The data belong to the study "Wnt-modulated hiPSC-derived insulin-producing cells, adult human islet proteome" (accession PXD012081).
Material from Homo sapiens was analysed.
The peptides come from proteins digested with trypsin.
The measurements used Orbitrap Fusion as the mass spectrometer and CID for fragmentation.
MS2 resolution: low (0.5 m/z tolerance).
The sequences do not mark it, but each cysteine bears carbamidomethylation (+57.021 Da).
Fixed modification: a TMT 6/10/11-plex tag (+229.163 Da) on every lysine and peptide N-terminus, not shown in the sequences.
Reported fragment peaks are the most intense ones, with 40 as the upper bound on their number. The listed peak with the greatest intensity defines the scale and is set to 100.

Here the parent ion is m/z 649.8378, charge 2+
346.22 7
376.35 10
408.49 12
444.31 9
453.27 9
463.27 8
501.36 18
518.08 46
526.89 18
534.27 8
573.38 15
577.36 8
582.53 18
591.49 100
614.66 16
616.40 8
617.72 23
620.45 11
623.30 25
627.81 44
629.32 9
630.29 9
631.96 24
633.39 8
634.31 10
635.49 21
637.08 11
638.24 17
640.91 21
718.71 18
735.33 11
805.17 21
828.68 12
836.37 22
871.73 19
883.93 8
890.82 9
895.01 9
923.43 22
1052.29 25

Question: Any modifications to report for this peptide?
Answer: None to report.

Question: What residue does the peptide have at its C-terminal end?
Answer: V (valine).

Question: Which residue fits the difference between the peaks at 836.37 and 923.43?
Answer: They sit 87.06 apart, and that matches serine (S) (residue mass 87.03).

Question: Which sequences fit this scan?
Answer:
1) VTAFSTSEEV [confident, 99%]

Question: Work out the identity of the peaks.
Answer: 463.27 y4; 501.36 b3; 630.29 b4-H2O; 633.39 y6-H2O; 640.91 prec-H2O 2+; 735.33 b5; 836.37 b6; 923.43 b7

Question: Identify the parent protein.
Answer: Metastasis-associated in colon cancer protein 1 (MACC1, Q6ZN28), residues 843 to 852.

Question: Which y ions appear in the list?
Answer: y4.

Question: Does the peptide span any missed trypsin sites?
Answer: Missed sites: 0.

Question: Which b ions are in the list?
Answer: b3, b5, b6 and b7.